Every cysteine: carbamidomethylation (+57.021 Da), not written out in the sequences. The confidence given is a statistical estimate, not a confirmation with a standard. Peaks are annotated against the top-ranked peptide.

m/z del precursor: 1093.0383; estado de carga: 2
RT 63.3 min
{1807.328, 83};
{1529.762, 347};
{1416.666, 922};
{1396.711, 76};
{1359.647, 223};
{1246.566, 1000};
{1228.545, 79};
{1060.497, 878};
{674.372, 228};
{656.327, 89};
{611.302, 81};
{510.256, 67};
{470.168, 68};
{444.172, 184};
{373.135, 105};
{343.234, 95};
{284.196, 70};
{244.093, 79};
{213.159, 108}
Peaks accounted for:
| m/z | ion |
|---|---|
| 343.23 | y3 +PVK |
| 674.37 | y6 +TTE |
| 1060.50 | y9 +PCE |
| 1246.57 | y11 +GE |
| 1359.65 | y12 +I |
| 1416.67 | y13 +G |
| 1529.76 | y14 +I |
| 213.16 | b2 +VL |
| 284.20 | b3 +A |
| 656.33 | b6 +ENE |
| 1228.55 | y11-H2O |
| 510.26 | b5-NH3 |
| 244.09 | internal-EN |
| 373.14 | internal-ENE |
| 444.17 | internal-AENE |
Ranking:
* VLAENEIGIGEPCETTEPVK, high
Modified residues: only the fixed ones; Elemental formula: C93H153N23O35S; Theoretical neutral mass: 2184.0620 Da; Precursor mass error: +0.0 ppm; Bonds covered: 9 of 19; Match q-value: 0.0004; Organism: Mus musculus; Neutral mass: 2184.062 Da; Order taken from the database: V1-L2, E4-E6, G10-E11, P12-E14, T15-E17, P18-K20

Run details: In terms of species, the sample is from Mus musculus. The sample: material: soleus muscle fiber sarcoplasm, laser-microdissected; extract: tryptic digest. Digested with trypsin. Run on Q Exactive.